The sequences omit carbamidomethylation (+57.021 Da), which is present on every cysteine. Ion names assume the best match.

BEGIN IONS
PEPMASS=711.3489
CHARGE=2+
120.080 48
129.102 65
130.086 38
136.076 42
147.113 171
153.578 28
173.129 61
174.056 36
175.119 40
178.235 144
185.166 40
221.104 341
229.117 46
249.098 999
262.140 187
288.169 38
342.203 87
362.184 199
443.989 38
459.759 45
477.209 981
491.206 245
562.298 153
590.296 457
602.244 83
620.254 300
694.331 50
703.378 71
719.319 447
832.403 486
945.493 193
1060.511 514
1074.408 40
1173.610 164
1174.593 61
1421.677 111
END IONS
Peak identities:
  147.113 y(1) +K
  262.140 y(2) +D
  491.206 y(4) +ND
  620.254 y(5) +E
  719.319 y(6) +V
  832.403 y(7) +L
  945.493 y(8) +L
  1060.511 y(9) +D
  1173.610 y(10) +L
  249.098 b(2) +(-17.03)-QH
  362.184 b(3) +L
  477.209 b(4) +D
  590.296 b(5) +L
  703.378 b(6) +L
  129.102 y(1)-H2O
  130.086 y(1)-NH3
  602.244 y(5)-H2O
  221.104 a(2)
  562.298 a(5)
  229.117 internal LD
  342.203 internal LDL
Top hit: (-17.03)-QHLDLLVENDDK
Confidence: 0.99
Modified residues: cyclisation to pyroglutamate on the N-terminus | Elemental formula: C61H96N16O23 | Precursor mass error: -0.1 ppm | Observed mass: 1420.683 Da

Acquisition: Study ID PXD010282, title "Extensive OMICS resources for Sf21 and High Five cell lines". The study's record names Spodoptera frugiperda and Trichoplusia ni. The sample: strain: High Five; material: cells; extract: tryptic peptides, high pH reversed-phase prefractionated; method: MaxQuant Andromeda peak list, HCD FTMS. The peptides come from proteins digested with trypsin. The software merged each recognised isotope cluster into one peak at charge 1.